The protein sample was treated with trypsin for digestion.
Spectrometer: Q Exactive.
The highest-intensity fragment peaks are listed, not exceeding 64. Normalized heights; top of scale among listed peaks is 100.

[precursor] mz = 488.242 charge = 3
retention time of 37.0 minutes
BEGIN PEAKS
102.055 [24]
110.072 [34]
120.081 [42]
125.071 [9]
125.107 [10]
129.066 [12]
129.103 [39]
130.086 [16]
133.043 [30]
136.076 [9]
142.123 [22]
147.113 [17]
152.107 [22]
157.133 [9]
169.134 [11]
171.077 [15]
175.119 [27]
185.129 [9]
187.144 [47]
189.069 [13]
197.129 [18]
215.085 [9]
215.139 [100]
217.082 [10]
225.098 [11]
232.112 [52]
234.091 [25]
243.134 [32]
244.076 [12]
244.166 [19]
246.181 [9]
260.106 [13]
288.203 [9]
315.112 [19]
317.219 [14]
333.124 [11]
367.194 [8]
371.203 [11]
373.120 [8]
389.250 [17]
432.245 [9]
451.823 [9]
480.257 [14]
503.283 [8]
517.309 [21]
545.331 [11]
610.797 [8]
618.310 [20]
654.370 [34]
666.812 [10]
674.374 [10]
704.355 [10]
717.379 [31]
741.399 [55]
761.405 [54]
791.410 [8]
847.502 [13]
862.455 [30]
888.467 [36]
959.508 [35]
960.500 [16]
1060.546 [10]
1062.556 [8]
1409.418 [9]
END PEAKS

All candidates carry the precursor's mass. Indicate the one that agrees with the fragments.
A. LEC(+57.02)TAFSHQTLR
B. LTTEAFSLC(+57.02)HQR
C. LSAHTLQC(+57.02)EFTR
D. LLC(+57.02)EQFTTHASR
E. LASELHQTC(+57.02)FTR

(A)
Ion matches (b and y): 13 for A, 2 for B, 1 for C, 1 for D and 2 for E.

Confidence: 0.99
Annotation: {"Imm-E": 102.055, "Imm-H": 110.072, "Imm-F": 120.081, "Imm-C(cam)": 133.043, "y(1)": 175.119, "a(2)": 215.139, "b(2)": 243.134, "y(2)": 288.203, "C(+57.02)TA-H2O internal": 315.112, "C(+57.02)TA internal": 333.124, "y(6)^2": 371.203, "y(3)": 389.250, "y(8)^2": 480.257, "y(4)": 517.309, "y(10)^2": 610.797, "y(5)": 654.370, "y(6)": 741.399, "y(7)": 888.467, "y(8)": 959.508, "y(9)": 1060.546}